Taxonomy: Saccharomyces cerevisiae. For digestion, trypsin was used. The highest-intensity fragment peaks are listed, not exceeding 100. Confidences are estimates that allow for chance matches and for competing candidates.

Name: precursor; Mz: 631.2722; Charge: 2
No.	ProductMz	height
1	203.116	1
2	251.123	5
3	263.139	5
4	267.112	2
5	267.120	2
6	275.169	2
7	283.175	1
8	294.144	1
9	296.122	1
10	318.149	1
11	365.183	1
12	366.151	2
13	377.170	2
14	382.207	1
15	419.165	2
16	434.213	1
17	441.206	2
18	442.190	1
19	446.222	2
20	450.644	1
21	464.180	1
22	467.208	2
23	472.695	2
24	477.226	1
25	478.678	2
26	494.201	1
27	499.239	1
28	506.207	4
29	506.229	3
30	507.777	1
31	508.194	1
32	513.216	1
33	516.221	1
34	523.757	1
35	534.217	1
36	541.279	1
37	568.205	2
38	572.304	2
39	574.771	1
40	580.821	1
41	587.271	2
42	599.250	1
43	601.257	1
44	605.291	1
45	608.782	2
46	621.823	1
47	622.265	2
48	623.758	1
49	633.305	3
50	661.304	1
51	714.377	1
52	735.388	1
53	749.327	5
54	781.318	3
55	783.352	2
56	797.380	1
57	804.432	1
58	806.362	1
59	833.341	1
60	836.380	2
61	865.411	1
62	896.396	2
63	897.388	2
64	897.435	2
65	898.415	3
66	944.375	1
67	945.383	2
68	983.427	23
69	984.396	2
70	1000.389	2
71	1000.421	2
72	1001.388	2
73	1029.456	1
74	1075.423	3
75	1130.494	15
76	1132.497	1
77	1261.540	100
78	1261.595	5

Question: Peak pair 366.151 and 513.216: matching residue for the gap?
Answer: Observed 147.065, residue mass 147.068, matched to phenylalanine (F).

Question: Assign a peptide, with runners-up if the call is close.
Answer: MFSFDKEDDK - confident

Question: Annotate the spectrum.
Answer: a2 at 251.123, b3 at 366.151, y3 at 377.170, y4 at 506.207, b4 at 513.216, precursor-H2O(2+) at 622.265, y6 at 749.327, y7 at 896.396, y7 13C at 897.388, y8 at 983.427, y9 at 1130.494, precursor at 1261.540

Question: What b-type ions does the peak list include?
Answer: b3 and b4.

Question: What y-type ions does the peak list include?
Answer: y3, y4, y6, y7, y8 and y9.

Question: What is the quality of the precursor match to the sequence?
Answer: The deviation from the calculated m/z of 631.2739 is -2.7 ppm.